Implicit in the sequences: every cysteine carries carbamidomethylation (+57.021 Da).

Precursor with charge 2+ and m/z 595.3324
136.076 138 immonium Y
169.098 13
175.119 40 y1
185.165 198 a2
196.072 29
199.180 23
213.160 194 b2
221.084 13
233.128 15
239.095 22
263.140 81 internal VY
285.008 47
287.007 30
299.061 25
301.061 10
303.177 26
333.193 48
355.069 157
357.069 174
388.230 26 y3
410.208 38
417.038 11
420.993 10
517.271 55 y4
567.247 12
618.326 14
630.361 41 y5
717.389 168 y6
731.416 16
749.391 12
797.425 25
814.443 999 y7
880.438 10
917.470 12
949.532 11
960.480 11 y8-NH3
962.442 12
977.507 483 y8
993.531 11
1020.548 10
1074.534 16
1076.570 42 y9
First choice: IVYPSLENVR
P(correct): 99%
Close rivals: none found
Chemical formula: C54H88N14O16 | Precursor error: -0.0 ppm | Bonds covered: 8 of 9 | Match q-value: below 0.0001 | Precursor neutral mass: 1188.650 Da

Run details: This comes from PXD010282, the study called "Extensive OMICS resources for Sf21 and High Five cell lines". The study's record names Spodoptera frugiperda and Trichoplusia ni. Conditions of this sample: strain: High Five; material: cells; extract: tryptic peptides, high pH reversed-phase prefractionated; method: MaxQuant Andromeda peak list, HCD FTMS. Proteolysis: trypsin. Fragments with a clear isotope pattern were recalculated as singly charged ions.